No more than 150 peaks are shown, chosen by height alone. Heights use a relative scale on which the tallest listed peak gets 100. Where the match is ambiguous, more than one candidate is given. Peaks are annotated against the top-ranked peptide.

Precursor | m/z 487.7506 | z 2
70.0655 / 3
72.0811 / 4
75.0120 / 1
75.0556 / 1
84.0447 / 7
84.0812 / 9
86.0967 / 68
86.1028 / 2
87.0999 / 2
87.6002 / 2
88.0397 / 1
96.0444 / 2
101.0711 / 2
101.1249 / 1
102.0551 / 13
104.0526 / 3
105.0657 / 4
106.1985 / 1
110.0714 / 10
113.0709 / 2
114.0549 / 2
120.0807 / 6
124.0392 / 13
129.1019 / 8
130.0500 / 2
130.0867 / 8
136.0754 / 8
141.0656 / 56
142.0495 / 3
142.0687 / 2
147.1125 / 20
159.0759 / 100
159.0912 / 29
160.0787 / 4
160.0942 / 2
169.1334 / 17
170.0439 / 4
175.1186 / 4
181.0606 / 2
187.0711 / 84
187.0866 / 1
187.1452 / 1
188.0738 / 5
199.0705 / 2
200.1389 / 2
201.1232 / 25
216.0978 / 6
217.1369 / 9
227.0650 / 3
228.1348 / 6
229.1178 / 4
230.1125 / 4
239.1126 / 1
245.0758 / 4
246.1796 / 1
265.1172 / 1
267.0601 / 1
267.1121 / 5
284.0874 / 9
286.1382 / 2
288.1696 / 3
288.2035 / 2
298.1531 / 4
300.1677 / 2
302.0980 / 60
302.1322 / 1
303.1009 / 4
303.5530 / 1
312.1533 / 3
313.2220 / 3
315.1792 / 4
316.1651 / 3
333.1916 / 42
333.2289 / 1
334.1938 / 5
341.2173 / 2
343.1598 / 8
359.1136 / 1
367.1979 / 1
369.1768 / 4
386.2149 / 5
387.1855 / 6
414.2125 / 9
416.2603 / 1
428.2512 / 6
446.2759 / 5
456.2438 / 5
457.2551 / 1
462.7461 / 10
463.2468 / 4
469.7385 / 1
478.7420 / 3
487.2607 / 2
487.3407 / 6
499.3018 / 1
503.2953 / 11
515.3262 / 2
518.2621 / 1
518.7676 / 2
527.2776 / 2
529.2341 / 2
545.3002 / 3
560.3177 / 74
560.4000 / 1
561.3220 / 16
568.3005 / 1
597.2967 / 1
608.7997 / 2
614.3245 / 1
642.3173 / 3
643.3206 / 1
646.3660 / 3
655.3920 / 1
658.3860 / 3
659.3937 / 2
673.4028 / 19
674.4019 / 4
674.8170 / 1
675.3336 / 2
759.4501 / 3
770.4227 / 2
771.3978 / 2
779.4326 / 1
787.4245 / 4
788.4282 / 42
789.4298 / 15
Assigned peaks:
84.0447 imm E-H2O
84.0812 imm K-NH3
86.0967 imm L/I
87.0999 imm L/I+i
88.0397 imm D
102.0551 imm E
129.1019 y1-H2O
130.0867 y1-NH3
147.1125 y1
159.0759 a2
159.0912 imm W
160.0787 a2+i
160.0942 imm W+i
187.0711 b2
188.0738 b2+i
201.1232 int. DI-CO
227.0650 int. ED-H2O
228.1348 int. IGG
229.1178 int. DI
245.0758 int. ED
284.0874 b3-H2O
286.1382 int. DIG
300.1677 int. LW
302.0980 b3
303.1009 b3+i
315.1792 y2-H2O
316.1651 y2-NH3
333.1916 y2
334.1938 y2+i
341.2173 int. IGGL
343.1598 int. DIGG
414.2125 int. GGLW
446.2759 y3
478.7420 parent-H2O(2+)
503.2953 y4
560.3177 y5
561.3220 y5+i
673.4028 y6
674.4019 y6+i
770.4227 y7-H2O
771.3978 y7-NH3
788.4282 y7
789.4298 y7+i
Proposed sequence: GEDIGGLWK (prob. 0.99)
PTMs: none
Elemental formula: C44H67N11O14
Precursor error: -0.3 ppm
Explained intensity: 71%
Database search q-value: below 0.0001
Protein's organism: Bos taurus
Precursor neutral mass: 973.487 Da
Order taken from the database: G1-E2

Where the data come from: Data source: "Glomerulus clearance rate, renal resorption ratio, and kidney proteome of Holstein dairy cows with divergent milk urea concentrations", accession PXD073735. Organism of origin: Bos taurus. The digesting enzyme was trypsin. Measured on Q Exactive HF.